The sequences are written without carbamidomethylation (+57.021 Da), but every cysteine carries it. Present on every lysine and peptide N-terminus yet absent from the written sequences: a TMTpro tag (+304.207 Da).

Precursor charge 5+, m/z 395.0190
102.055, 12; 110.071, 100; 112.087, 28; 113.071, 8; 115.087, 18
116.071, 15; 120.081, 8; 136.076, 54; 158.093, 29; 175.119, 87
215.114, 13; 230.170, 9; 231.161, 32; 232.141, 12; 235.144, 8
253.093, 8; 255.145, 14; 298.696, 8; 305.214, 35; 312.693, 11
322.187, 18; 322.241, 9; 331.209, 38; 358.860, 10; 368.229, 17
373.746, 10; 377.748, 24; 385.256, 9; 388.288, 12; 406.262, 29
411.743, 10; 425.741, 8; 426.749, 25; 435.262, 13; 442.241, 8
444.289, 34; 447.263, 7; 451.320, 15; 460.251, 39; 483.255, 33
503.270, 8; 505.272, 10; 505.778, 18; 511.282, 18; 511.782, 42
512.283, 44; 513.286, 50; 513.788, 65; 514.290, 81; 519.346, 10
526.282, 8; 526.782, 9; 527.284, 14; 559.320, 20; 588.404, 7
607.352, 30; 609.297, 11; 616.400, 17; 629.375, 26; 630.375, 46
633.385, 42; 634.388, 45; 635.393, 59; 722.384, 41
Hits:
* RYPEDHDFRK - very high
PTMs: only the fixed ones
Formula: C76[13C]14H137N21[15N]4O24
Precursor error: -1.7 ppm
Intensity explained: 28%
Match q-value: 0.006
Source protein: BCLAF1 and THRAP3 family member 3 (Bclaf3, A2AG58)
Protein positions: 222-231
Protein's organism: Mus musculus
Fragment ions: 102.055 immonium E, 110.071 immonium H, 112.087 immonium R-NH3, 120.081 immonium F, 136.076 immonium Y, 231.161 b1++, 305.214 tag ion, 312.693 b2++, 377.748 y3++, 425.741 b4++, 426.749 y4-NH3++, 435.262 y4++, 451.320 y1+, 483.255 b5++, 607.352 b2-NH3+, 609.297 b7++

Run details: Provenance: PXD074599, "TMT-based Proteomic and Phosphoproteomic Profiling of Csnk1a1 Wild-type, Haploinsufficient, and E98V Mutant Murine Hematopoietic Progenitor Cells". Sample origin: Mus musculus. Recorded for this sample: material: hematopoietic progenitor cells; extract: total proteome; mixed genotypes: Csnk1a1 wild type, heterozygous floxed, haploinsufficient, E98V mutant; fraction: 28. Cleaved with trypsin. MS instrument: Orbitrap Exploris 480 | fragmentation: HCD.